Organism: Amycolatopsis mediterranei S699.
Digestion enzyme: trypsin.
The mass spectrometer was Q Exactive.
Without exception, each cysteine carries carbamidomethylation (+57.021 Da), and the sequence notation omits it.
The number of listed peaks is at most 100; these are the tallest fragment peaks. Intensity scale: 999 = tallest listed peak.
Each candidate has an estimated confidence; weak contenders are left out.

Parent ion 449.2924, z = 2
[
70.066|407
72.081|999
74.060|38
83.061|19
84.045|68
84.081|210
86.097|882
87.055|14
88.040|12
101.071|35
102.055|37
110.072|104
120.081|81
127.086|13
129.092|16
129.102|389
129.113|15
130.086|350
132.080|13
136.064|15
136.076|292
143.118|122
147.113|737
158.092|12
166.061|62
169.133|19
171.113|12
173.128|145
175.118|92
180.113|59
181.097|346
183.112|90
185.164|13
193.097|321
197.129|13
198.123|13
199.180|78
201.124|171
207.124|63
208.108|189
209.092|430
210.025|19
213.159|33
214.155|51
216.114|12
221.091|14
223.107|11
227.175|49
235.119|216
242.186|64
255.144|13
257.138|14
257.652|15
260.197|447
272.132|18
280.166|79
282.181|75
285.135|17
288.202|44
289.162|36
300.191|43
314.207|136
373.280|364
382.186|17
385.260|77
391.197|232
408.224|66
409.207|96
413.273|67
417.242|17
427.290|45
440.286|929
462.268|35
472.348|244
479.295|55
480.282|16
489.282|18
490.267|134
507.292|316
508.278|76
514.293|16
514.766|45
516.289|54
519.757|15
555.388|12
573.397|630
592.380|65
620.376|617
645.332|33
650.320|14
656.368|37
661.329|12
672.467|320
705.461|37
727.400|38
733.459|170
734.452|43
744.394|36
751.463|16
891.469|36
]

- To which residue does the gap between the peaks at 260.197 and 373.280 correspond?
  Subtraction gives 113.083, which matches the residue mass of leucine or isoleucine (L/I) (113.084).

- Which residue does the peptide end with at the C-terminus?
  Lysine (K)

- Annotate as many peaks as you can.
  72.081 V immonium | 440.286 parent-H2O 2+ | 86.097 L/I immonium | 147.113 y_1 | 573.397 y_5 | 620.376 b_6-H2O | 260.197 y_2 | 209.092 b_2-NH3 | 70.066 P immonium | 129.102 y_1-H2O | 373.280 y_3 | 130.086 y_1-NH3 | 672.467 y_6 | 507.292 b_5-H2O | 472.348 y_4 | 84.081 K-NH3 immonium | 208.108 b_2-H2O | 201.124 internal VT | 733.459 b_7-H2O | 173.128 internal VT-CO | 314.207 internal TVL | 409.207 b_4-NH3 | 183.112 internal VT-H2O | 199.180 internal LL-CO | 385.260 y_7 2+ | 508.278 b_5-NH3 | 282.181 internal VTV-H2O | 84.045 Q-NH3 immonium | 413.273 internal VTVL | 408.224 b_4-H2O | 242.186 y_2-H2O | 227.175 internal LL | 427.290 internal TVLL | 300.191 internal VTV | 74.060 T immonium | 101.071 a_1 | 213.159 internal VL | 169.133 internal PV-CO | 751.463 b_7 | 185.164 internal VL-CO | 198.123 a_2 | 197.129 internal PV | 555.388 y_5-H2O

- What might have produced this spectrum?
  QPVTVLLK [0.99]

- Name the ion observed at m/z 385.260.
  The ion at m/z 385.260 is y_7 2+, corresponding to the last 7 residues (PVTVLLK), charge 2+.